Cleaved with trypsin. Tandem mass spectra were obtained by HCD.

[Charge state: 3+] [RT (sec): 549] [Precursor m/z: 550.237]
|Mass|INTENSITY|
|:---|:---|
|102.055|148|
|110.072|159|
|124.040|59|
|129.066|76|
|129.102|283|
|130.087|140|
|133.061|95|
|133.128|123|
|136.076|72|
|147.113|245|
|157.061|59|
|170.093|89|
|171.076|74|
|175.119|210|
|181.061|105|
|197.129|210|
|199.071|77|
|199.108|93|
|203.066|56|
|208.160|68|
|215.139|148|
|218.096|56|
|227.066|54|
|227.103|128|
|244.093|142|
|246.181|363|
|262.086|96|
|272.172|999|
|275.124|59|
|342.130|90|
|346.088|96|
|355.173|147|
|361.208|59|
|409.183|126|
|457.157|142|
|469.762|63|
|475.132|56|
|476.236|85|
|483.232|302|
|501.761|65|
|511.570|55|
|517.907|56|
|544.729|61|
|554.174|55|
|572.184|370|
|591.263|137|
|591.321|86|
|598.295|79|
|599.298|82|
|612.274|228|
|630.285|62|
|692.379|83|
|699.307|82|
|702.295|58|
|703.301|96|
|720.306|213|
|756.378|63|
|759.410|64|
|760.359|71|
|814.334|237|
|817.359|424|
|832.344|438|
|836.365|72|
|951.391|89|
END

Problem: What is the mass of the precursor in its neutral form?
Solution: Taking the proton mass 1.00728 off the m/z and then multiplying by 3 gives 1647.689 Da.

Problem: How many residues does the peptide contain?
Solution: Peptide length = 14 residues.

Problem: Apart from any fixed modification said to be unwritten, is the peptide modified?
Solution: Modifications to report: none.

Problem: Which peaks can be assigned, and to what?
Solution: 102.055: a(1) | 129.102: y(1)-H2O | 130.087: y(1)-NH3 | 147.113: y(1) | 199.071: b(2)-H2O | 246.181: y(2) | 342.130: internal DPE | 346.088: internal DDD | 355.173: b(3)-H2O | 361.208: y(3) | 409.183: y(7)²⁺ | 457.157: internal DPED | 475.132: internal EDDD | 476.236: y(4) | 483.232: b(4)-H2O | 572.184: internal PEDDD | 591.263: y(5) | 612.274: b(5)-H2O | 630.285: b(5) | 699.307: b(6)-H2O | 702.295: y(6)-H2O | 720.306: y(6) | 814.334: b(7)-H2O | 817.359: y(7) | 832.344: b(7)

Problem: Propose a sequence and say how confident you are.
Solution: ESRQESDPEDDDVK (prob. 99%)